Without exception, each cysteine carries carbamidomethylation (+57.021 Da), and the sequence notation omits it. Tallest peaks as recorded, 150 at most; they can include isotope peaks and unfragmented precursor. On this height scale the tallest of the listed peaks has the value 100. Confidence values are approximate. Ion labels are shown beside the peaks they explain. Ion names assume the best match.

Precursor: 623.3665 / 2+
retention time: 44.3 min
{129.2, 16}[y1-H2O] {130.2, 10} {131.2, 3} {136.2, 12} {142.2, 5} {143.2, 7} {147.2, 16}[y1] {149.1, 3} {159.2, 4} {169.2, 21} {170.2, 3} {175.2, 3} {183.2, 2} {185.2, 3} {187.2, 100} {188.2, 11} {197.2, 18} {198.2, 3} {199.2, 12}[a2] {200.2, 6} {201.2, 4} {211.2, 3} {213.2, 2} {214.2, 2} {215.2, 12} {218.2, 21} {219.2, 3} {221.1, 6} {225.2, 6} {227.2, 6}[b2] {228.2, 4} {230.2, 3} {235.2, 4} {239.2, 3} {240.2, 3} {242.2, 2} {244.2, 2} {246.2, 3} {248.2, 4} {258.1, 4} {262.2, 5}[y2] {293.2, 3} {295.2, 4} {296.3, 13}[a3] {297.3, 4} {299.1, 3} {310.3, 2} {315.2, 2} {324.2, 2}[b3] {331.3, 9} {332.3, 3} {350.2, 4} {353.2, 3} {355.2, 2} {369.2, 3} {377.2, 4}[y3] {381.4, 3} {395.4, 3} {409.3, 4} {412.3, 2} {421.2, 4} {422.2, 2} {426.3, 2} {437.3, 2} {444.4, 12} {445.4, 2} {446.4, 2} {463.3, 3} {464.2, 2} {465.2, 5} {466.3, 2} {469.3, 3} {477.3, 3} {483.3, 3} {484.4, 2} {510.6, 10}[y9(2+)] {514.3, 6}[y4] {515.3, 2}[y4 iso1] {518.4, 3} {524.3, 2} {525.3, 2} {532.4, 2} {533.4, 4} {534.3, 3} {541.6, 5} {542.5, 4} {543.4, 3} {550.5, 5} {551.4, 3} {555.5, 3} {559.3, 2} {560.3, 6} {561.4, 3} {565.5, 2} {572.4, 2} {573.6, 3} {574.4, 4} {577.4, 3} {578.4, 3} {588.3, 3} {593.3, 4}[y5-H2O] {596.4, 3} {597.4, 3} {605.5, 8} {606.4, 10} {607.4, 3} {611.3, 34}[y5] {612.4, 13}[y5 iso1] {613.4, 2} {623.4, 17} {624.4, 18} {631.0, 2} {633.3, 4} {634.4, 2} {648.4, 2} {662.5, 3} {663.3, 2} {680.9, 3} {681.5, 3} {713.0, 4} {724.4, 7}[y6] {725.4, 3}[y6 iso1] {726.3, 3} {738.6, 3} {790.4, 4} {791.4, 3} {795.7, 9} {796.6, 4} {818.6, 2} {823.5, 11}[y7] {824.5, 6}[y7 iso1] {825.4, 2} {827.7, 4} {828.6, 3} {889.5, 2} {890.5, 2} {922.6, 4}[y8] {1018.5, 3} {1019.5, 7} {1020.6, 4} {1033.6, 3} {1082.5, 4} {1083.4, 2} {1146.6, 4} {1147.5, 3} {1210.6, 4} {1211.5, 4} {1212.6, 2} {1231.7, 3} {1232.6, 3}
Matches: {"ILPVVIPHDDK": "99%"}
Elemental formula: C58H96N14O16; Theoretical neutral mass: 1244.7129 Da; Precursor mass error: +4.5 ppm; Matched intensity: 21%; Bonds covered: 9 of 10; Precursor neutral mass: 1244.718 Da; Order not fixed by the main ion series: none

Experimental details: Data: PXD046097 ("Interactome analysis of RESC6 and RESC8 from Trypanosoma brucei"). Sample: Trypanosoma brucei. Sample details: strain: procyclic form 29-13; material: mitochondrial extract; extract: streptavidin pulldown of biotinylated proteins; genotype: parental (no TurboID). For digestion, trypsin was used. The fragmentation method was HCD, and the measurements were made on Orbitrap Fusion Lumos. Fragment tolerance: 0.5 m/z.